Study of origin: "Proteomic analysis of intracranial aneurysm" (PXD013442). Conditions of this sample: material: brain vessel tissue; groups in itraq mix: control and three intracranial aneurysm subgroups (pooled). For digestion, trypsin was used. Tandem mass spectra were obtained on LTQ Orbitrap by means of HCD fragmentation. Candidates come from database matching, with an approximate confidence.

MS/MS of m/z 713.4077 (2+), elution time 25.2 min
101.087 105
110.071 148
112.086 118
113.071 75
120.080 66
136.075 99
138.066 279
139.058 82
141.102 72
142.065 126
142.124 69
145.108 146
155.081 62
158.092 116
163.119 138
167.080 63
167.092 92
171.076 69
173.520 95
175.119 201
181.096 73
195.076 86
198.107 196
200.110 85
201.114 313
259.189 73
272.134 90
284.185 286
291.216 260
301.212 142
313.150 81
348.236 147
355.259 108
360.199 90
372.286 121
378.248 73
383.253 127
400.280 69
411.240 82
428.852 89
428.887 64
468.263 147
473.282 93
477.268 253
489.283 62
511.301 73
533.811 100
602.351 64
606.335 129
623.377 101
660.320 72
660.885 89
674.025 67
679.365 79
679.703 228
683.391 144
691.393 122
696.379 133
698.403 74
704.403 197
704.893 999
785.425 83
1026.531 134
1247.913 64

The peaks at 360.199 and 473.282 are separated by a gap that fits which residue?
For a gap of 113.083, the match is leucine or isoleucine (L/I), with residue mass 113.084.

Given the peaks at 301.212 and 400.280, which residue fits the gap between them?
The spacing comes out at 99.068. That corresponds to valine (V), residue mass 99.068.

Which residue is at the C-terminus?
Arginine (R).

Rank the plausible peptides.
[+144.1021]-RVPGSPTNLANR 99%

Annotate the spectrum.
  704.893 precursor-NH3++
  477.268 b8++
  175.119 y1+
  704.403 precursor-H2O++
  468.263 b8-H2O++
  145.108 intact tag
  301.212 b1+
  1026.531 y10+
  383.253 b2-NH3+
  372.286 a2+
  112.086 immonium R-NH3
  158.092 y1-NH3+
  623.377 b5-H2O+
  533.811 b9++
  473.282 y4+
  272.134 y2-NH3+
  360.199 y3+
  785.425 y7+
  411.240 b7-H2O++
  313.150 PTN internal
  400.280 b2+

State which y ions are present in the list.
y1, y3, y4, y7 and y10.

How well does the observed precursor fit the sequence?
The calculated m/z comes out at 713.4058, for an error of +2.7 ppm.

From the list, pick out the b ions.
b1, b2, b8 and b9.

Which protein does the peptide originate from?
Basement membrane-specific heparan sulfate proteoglycan core protein (HSPG2, P98160), residues 3708 to 3719.